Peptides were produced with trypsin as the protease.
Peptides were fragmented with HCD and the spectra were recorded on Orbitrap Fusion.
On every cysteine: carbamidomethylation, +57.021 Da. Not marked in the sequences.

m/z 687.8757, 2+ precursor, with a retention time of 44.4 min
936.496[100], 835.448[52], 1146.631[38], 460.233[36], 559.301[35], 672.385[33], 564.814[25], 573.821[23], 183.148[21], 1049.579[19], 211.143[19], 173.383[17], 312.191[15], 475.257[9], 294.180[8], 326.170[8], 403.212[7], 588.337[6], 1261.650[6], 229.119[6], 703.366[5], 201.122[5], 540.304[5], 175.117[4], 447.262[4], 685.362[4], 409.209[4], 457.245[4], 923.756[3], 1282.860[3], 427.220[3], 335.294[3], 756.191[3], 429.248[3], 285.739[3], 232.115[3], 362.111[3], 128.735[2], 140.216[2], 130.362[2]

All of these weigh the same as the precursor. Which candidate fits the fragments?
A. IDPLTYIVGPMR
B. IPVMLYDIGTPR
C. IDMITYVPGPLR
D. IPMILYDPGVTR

IDPLTYIVGPMR (A).

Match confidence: 0.99
Labelled peaks: [(175.117, "y1"), (183.148, "int(PL-CO)"), (201.122, "a2"), (211.143, "int(PL)"), (229.119, "b2"), (294.180, "int(PLT-H2O)"), (312.191, "int(PLT)"), (326.170, "b3"), (403.212, "y3"), (427.220, "int(DPLT)"), (460.233, "y4"), (475.257, "int(PLTY)"), (540.304, "b5"), (559.301, "y5"), (564.814, "y10-H2O^2"), (573.821, "y10^2"), (588.337, "int(PLTYI)"), (672.385, "y6"), (703.366, "b6"), (835.448, "y7"), (936.496, "y8"), (1049.579, "y9"), (1146.631, "y10"), (1261.650, "y11")]